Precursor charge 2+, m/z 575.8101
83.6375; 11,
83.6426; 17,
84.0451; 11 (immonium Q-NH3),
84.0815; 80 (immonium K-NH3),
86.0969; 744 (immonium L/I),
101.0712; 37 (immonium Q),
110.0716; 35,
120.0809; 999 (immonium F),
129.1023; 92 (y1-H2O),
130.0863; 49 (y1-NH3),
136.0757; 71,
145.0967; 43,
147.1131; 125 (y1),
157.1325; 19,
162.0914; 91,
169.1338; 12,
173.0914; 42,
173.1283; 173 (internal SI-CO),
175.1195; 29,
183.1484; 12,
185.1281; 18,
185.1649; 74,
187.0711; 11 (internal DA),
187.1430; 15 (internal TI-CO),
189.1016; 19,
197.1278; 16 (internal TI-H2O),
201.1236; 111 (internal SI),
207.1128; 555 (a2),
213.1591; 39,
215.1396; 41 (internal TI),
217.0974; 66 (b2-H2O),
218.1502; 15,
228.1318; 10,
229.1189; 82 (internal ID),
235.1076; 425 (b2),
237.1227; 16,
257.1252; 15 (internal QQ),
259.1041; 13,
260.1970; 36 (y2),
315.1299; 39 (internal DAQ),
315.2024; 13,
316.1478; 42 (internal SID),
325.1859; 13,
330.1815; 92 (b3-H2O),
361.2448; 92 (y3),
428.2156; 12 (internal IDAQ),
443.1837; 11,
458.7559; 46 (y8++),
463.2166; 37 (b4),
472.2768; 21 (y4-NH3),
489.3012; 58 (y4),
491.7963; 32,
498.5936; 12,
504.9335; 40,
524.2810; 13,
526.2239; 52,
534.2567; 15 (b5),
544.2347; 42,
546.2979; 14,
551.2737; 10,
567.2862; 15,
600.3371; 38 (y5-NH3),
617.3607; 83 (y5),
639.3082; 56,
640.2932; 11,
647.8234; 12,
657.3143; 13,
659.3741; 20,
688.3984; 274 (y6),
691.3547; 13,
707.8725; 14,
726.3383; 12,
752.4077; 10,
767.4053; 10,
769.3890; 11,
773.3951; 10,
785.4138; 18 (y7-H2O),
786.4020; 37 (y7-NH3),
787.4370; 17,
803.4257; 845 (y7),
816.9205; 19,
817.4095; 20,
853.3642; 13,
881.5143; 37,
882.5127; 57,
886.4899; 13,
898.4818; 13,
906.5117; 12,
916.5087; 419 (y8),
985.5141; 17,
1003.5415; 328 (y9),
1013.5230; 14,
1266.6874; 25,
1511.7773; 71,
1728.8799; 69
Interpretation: FSIDAQQTIK (confident, 99%)
Molecular formula: C51H83N13O17
Error: +2.3 ppm
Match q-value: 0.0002
Observed mass: 1149.606 Da

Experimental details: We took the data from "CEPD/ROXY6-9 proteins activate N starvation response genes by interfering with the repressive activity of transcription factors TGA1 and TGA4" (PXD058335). Sample species: Arabidopsis thaliana. The sample: strain: Col-0; material: root; treatment: biotin 150 µM, 1 h; extract: streptavidin pull-down of biotinylated proteins. Protein digestion was performed with trypsin. The spectra were recorded on Q Exactive HF. Fragments with a clear isotope pattern were recalculated as singly charged ions.